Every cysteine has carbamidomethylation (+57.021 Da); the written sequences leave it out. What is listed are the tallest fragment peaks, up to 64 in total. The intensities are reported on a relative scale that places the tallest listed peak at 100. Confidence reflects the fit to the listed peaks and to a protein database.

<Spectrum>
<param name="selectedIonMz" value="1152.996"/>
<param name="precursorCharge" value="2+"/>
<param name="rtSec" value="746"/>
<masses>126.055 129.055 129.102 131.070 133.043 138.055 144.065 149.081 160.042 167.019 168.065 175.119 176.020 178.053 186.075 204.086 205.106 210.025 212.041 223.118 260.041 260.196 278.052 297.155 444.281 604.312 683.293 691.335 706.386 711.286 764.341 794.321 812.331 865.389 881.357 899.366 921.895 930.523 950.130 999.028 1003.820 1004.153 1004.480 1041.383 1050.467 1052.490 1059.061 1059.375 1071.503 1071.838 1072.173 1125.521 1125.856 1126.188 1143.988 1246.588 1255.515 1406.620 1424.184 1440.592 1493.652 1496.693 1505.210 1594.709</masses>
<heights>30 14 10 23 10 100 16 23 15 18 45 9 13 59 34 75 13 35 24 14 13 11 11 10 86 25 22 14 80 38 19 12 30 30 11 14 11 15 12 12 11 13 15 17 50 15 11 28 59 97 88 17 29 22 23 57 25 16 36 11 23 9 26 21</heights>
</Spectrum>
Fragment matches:
| m/z | ion |
|---|---|
| 260.196 | y2 +LK |
| 444.281 | y4 +PS |
| 604.312 | y5 +C |
| 764.341 | y6 +C |
| 865.389 | y7 +T |
| 1050.467 | y9 +GQ |
| 1246.588 | y11 +PV |
| 1406.620 | y12 +C |
| 1493.652 | y13 +S |
| 1594.709 | y14 +T |
| 711.286 | b6 |
| 812.331 | b7 +T |
| 899.366 | b8 +S |
| 1255.515 | b11 +CPV |
| 1440.592 | b13 +GQ |
| 129.102 | y1-H2O |
| 921.895 | y16-NH3 2+ |
| 794.321 | b7-H2O |
| 881.357 | b8-H2O |
| 1041.383 | b9-H2O |
| 683.293 | a6 |
| 1143.988 | prec-H2O 2+ |
| 133.043 | imm. C(cam) |
Top hit: IGCDQHTSCPVGQTCCPSLK (0.99)
PTMs: only the fixed ones; Chemical formula: C91H149N29O33S4; Calculated mass: 2303.9755 Da; Matched intensity: 32%; Bonds covered: 10 of 19; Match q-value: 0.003; Protein's organism: Mus musculus; Peptide ends: one end was not made by the enzyme; Order not shown by the fragments: I1-H6, P10-V11, G12-Q13, P17-S18, L19-K20

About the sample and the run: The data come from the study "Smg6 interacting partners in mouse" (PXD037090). Source species: Mus musculus. Sample details: material: testis lysate; treatment: immunoprecipitation with anti-SMG7. Digest: trypsin. The spectra come from LTQ Orbitrap Elite, and fragmentation was by HCD.